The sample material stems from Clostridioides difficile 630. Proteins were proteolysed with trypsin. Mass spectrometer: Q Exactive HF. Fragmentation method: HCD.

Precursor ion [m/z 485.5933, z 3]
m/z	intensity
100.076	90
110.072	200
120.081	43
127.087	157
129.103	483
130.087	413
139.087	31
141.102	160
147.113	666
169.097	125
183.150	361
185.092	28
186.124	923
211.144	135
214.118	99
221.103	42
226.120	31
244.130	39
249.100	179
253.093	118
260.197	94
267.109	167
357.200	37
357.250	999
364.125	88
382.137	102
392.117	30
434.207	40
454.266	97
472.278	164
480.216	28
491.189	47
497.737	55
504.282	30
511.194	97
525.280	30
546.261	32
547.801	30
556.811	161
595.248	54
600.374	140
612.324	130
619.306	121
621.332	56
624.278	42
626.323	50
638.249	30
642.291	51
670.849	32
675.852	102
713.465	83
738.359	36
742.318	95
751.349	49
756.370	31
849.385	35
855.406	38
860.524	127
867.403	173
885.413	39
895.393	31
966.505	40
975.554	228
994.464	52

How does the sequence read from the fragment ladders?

Since the precursor at m/z 485.5933 has charge 3+, its neutral mass is 1453.758 Da.

y series, read from the C-terminus, beginning at water plus a proton (19.018):
y1 147.113: +128.095 = K
y2 260.197: +113.084 = L/I
y3 357.250: +97.053 = P
y4 472.278: +115.028 = D
y5 600.374: +128.096 = K
y6 713.465: +113.091 = L/I
y7 860.524: +147.059 = F
y8 975.554: +115.030 = D
The whole peptide (MH+) lies 479.21 above the last y ion, matching a gap that this step does not resolve

b ions: N-terminus first, starting mass one proton (1.007):
b2 214.118: +213.111 = a gap that may be G + R, or N + V (this step gives no order)
b4 480.216: +266.098 = a gap that may be E + H (this step gives no order)
b5 595.248: +115.032 = D
b6 742.318: +147.070 = F
b7 855.406: +113.088 = L/I

From these steps alone: (213.111 Da)(266.098 Da)DFLKDPLK. L is written for L/I.

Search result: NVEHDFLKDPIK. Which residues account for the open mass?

The gap of 213.111 is NV, calculated 213.111.
The gap of 266.098 is EH, calculated 266.102.
Peptide mass: 1453.757 Da (calculated).

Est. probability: 0.99
Labelled peaks:
110.072 → immonium H
120.081 → immonium F
129.103 → y1-H2O
130.087 → y1-NH3
147.113 → y1
183.150 → int PI-CO
186.124 → a2
211.144 → int PI
214.118 → b2
244.130 → int KD
249.100 → int EH-H2O
253.093 → int HD
260.197 → y2
267.109 → int EH
357.250 → y3
364.125 → int EHD-H2O
382.137 → int EHD
454.266 → y4-H2O
472.278 → y4
480.216 → b4
504.282 → int DFLK
547.801 → y9-H2O++
556.811 → y9++
595.248 → b5
600.374 → y5
612.324 → y10-H2O++
621.332 → y10++
713.465 → y6
742.318 → b6
855.406 → b7
860.524 → y7
975.554 → y8